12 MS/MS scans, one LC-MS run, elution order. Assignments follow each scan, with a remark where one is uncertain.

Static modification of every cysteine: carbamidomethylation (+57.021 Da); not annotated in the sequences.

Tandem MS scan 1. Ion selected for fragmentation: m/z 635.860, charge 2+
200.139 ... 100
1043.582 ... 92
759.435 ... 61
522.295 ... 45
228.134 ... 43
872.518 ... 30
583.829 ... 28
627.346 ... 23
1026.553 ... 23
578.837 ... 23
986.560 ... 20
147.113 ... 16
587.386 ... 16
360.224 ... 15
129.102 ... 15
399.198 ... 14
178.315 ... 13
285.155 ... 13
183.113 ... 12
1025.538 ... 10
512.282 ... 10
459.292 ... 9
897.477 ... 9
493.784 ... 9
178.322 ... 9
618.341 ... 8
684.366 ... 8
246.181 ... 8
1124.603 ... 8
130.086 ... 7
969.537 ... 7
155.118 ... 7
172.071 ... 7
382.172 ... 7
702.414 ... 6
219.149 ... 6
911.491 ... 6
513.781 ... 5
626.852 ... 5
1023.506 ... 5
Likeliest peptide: NLGNLGDKVNVK, almost certain
Calculated monoisotopic mass: 1269.7041 Da
Matched intensity: 86%
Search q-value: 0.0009
Peak labels: a2 (200.139) | y10 (1043.582) | y7 (759.435) | y10^2 (522.295) | b2 (228.134) | y8 (872.518) | parent-NH3^2 (627.346) | y10-NH3 (1026.553) | y11^2 (578.837) | y9 (986.560) | y1 (147.113) | y5 (587.386) | y3 (360.224) | y1-H2O (129.102) | b4 (399.198) | b3 (285.155) | b10 (1025.538) | b5 (512.282) | y4 (459.292) | y9^2 (493.784) | y2 (246.181) | b11 (1124.603) | y1-NH3 (130.086) | y9-NH3 (969.537) | int(GN) (172.071) | b4-NH3 (382.172) | y6 (702.414) | b9 (911.491) | y10-NH3^2 (513.781) | parent-H2O^2 (626.852)

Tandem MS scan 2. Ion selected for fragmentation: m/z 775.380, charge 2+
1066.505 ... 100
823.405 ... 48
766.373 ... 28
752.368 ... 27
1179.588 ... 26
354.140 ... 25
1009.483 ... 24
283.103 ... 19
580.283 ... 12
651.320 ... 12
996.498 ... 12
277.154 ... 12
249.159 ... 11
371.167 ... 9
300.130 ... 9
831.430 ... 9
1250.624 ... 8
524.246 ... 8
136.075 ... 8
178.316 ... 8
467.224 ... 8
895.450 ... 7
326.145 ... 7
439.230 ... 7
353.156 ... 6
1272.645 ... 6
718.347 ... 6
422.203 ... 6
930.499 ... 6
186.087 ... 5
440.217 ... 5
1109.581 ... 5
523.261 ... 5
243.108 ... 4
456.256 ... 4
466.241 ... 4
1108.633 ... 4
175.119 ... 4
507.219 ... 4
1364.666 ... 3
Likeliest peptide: DTGPTFVIN[+0.9840]GSGEVR, less likely; alternatively DTGPTFVINGSGEVR with an M+1 precursor, less likely
A deamidated peptide is hard to tell from a heavier isotope of the unmodified one.
Peak labels, taking the likeliest candidate: parent-H2O^2 (766.373) | y11 (1179.588) | b8 (831.430) | b7 (718.347) | y9^2 (466.241) | y1 (175.119)

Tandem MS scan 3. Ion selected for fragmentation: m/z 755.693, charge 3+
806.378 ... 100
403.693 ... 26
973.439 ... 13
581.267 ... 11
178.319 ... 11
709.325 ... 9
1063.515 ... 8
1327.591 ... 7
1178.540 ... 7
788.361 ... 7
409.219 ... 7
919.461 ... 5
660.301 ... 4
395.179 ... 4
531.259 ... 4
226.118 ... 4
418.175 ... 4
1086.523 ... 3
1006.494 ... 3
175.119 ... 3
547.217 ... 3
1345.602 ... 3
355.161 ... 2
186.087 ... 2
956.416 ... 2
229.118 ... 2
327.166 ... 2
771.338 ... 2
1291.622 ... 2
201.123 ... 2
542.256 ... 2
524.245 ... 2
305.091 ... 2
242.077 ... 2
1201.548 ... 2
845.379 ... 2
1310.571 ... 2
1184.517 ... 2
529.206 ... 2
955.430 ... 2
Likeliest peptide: ISGCLEQGQLDGSLPQGDAYR with an M+1 precursor, almost certain
Calculated monoisotopic mass: 2263.0539 Da
Matched intensity: 91%
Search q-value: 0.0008
Peak labels: y7 (806.378) | y7^2 (403.693) | b9 (973.439) | y5 (581.267) | y6 (709.325) | y10 (1063.515) | b13-H2O (1327.591) | y11 (1178.540) | b7 (788.361) | y3 (409.219) | y8 (919.461) | b6 (660.301) | y7-NH3^2 (395.179) | b5 (531.259) | int(PQ) (226.118) | b4 (418.175) | b10 (1086.523) | y9 (1006.494) | y1 (175.119) | b13 (1345.602) | int(QG) (186.087) | b9-NH3 (956.416) | int(LD) (229.118) | b7-NH3 (771.338) | y12 (1291.622) | b2 (201.123) | y4 (524.245) | int(SGC) (305.091) | b11 (1201.548) | b8 (845.379) | b11-NH3 (1184.517) | b9-H2O (955.430)

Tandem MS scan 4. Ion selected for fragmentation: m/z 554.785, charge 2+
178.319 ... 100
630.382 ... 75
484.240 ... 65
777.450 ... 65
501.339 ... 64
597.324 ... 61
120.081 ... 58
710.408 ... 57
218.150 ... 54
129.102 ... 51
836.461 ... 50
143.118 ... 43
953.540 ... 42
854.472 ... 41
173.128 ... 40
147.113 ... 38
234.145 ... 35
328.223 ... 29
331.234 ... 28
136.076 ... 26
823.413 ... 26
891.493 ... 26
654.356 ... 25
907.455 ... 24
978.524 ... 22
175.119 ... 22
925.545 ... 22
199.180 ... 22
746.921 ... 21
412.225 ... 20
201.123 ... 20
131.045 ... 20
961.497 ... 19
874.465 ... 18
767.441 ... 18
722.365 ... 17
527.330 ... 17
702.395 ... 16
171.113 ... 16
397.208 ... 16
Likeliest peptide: [+43.0058]-SSNFEGLIAK, more likely than not
Peak labels: y6 (630.382) | y7 (777.450) | y5 (501.339) | immonium F (120.081) | y2 (218.150) | y1-H2O (129.102) | y1 (147.113) | y3 (331.234) | y8 (891.493) | y9 (978.524) | y2-NH3 (201.123) | b1 (131.045) | y9-NH3 (961.497) | y8-NH3 (874.465)

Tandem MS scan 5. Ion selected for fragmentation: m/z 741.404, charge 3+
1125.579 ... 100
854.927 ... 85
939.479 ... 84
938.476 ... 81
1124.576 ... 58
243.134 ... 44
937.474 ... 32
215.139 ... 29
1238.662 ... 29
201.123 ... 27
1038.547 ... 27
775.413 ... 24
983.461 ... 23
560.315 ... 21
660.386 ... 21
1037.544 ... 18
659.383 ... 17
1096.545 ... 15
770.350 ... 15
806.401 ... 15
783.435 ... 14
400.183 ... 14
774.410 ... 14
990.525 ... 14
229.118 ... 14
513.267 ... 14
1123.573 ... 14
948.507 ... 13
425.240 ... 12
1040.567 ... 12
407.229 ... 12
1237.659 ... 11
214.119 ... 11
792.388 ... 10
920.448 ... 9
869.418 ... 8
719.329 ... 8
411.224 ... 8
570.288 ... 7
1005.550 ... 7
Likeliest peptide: [+43.0058]-VALNEELEKIEKPAGISNPK, less likely
Peak labels: b19^2 (1038.547) | y8 (783.435) | y17^2 (948.507) | y10 (1040.567) | b2 (214.119) | b5 (570.288)

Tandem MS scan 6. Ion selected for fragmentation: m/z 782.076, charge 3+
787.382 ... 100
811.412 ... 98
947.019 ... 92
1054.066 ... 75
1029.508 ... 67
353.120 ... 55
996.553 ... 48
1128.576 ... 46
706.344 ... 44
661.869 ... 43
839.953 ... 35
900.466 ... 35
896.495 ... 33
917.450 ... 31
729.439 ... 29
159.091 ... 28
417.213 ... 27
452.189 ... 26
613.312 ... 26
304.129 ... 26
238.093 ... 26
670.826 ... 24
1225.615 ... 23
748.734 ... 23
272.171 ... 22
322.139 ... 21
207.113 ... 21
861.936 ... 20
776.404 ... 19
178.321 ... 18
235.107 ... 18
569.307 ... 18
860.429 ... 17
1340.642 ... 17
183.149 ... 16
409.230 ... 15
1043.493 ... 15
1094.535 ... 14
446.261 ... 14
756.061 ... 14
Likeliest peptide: [+43.0058]-GHDVTLNLEPGRPADGLVVWR, less likely
Peak labels: y17^2 (947.019) | y19^2 (1054.066) | b3 (353.120) | y18^2 (996.553) | y12^2 (661.869) | y15^2 (839.953) | y16^2 (896.495) | y6 (729.439) | immonium W (159.091) | b4 (452.189) | b2 (238.093) | y20^3 (748.734) | parent-NH3^3 (776.404)

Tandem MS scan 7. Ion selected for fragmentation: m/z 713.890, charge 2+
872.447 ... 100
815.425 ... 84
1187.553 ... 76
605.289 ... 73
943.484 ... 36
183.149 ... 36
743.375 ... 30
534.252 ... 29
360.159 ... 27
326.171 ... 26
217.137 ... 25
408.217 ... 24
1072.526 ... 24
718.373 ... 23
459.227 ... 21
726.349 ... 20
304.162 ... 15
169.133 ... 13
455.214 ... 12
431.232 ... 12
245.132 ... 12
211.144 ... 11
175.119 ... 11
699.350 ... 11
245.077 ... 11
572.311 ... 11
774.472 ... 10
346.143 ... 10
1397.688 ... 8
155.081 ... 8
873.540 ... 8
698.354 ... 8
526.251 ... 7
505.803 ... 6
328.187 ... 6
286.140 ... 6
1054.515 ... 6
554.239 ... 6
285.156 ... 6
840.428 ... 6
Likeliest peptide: [+43.0058]-EIMHVVSGALTVK, less likely
Peak labels: y8 (774.472) | y9 (873.540) | y10^2 (505.803) | b2 (286.140) | b4 (554.239)

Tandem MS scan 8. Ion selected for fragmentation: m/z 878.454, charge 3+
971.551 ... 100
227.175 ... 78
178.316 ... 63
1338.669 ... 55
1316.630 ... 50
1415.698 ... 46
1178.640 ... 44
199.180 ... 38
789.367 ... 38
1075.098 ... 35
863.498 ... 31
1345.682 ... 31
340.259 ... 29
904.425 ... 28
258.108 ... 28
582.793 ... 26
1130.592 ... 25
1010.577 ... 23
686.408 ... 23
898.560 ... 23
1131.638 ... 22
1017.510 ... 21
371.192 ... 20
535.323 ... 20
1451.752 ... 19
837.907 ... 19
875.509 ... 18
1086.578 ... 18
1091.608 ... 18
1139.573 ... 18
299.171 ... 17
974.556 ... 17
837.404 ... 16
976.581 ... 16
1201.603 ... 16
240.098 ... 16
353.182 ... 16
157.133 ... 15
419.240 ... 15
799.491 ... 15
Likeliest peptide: unassigned

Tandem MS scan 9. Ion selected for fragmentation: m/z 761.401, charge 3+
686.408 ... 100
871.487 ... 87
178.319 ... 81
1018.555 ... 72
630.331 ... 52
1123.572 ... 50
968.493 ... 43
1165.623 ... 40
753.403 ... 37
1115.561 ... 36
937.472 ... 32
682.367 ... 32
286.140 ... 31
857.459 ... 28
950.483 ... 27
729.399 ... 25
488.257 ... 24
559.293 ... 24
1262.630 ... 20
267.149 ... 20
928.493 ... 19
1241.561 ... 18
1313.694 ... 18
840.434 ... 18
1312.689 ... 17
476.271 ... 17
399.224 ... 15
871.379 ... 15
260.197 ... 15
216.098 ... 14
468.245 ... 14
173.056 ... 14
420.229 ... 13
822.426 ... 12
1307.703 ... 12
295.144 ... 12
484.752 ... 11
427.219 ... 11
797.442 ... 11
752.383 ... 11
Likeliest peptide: AVHGFGLASQFFFGQPLSELK with an M+2 precursor, almost certain
Calculated monoisotopic mass: 2279.1739 Da
Matched intensity: 62%
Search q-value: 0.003
Peak labels: y6 (686.408) | y8 (871.487) | y9 (1018.555) | b10 (968.493) | y10 (1165.623) | b8 (753.403) | b11 (1115.561) | b18-H2O^2 (937.472) | b7 (682.367) | b10-H2O (950.483) | b12 (1262.630) | int(FF-CO) (267.149) | y11+i (1313.694) | b9 (840.434) | y11 (1312.689) | y4 (476.271) | y7-NH3^2 (399.224) | y2 (260.197) | int(SQ) (216.098) | b9-H2O (822.426) | int(FF) (295.144) | b10^2 (484.752) | int(PLSE) (427.219) | y7-NH3 (797.442)

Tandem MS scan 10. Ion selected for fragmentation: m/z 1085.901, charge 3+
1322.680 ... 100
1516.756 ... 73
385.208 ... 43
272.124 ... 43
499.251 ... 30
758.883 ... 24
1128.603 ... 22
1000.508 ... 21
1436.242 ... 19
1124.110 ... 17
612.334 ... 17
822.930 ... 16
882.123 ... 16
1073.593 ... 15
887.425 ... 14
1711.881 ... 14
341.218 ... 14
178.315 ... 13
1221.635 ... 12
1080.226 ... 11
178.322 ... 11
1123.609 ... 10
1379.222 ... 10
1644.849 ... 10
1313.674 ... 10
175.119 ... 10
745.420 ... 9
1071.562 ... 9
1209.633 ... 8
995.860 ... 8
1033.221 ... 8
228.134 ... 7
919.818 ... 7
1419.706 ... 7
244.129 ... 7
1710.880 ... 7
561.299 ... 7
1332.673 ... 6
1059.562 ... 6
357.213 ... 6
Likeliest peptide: [+43.0058]-DLLNLPEGDKGFGVIKPSGSDQTVALLTGDR, highly likely
Calculated monoisotopic mass: 3254.6783 Da
Matched intensity: 78%
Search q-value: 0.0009
Peak labels: y26^2 (1322.680) | y15 (1516.756) | b3 (385.208) | b2 (272.124) | b4 (499.251) | y15^2 (758.883) | y28^2 (1436.242) | y22^2+i (1124.110) | b5 (612.334) | y16^2 (822.930) | y10 (1073.593) | int(LLN) (341.218) | parent-NH3^3 (1080.226) | y22^2 (1123.609) | y27^2 (1379.222) | y16 (1644.849) | y26-H2O^2 (1313.674) | y1 (175.119) | y7 (745.420) | y24^2 (1209.633) | y30^3 (1033.221) | int(LN) (228.134) | y14 (1419.706) | a2 (244.129) | y5 (561.299) | y13 (1332.673) | y21^2 (1059.562) | a3 (357.213)

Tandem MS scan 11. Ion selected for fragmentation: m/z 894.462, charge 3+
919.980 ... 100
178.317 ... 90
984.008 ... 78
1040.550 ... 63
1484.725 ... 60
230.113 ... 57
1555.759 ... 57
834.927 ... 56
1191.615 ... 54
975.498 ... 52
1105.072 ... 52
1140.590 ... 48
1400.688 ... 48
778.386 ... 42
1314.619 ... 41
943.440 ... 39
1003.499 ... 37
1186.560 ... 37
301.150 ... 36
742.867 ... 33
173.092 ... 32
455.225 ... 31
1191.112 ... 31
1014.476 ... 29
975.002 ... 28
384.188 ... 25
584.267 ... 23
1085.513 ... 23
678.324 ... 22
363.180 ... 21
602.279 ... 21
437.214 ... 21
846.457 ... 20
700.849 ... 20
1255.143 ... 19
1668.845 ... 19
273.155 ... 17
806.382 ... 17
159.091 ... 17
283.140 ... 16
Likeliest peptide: no reliable match

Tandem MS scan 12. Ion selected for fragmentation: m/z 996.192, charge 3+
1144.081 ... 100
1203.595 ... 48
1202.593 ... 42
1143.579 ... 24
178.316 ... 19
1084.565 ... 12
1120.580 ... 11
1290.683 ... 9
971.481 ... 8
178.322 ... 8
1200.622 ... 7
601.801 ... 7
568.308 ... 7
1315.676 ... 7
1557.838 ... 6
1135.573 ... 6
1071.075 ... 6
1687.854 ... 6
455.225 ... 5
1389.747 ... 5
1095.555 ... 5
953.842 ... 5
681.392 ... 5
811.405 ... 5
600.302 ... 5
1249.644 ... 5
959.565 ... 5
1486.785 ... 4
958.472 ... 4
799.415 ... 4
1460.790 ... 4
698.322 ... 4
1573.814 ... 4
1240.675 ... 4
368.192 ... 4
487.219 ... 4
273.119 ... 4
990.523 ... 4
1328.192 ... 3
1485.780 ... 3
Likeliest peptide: GAHNQSNALAALALGHAVGLPFDAMLSALR, less likely; alternatively GAHNQSNALAALALGHAVGLPFDAM[+15.9949]LAALR, less likely; alternatively GAHNQSNALAALALGHAVGLPFDAMLASLR, less likely
Different peptides fit this precursor.
Peak labels, taking the likeliest candidate: b13-NH3+i (1203.595) | b13-NH3 (1202.593) | y10 (1120.580) | y12 (1290.683) | b13-NH3^2 (601.801) | b14-NH3 (1315.676) | b17^2 (799.415) | y14 (1460.790) | int(SNA) (273.119) | parent-NH3^3 (990.523)

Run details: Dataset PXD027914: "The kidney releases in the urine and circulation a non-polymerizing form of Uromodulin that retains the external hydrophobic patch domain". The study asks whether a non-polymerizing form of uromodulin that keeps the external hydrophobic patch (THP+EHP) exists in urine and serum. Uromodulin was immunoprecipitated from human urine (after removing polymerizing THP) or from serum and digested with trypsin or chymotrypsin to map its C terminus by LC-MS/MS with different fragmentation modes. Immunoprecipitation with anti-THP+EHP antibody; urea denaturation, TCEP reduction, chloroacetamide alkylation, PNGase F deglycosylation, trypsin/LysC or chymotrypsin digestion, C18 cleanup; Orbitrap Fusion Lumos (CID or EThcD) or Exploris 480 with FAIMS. Conditions of this sample: organism: Homo sapiens; method: Orbitrap Fusion Lumos, trypsin digest, EThcD. For digestion, trypsin was used. Fragmentation used: HCD.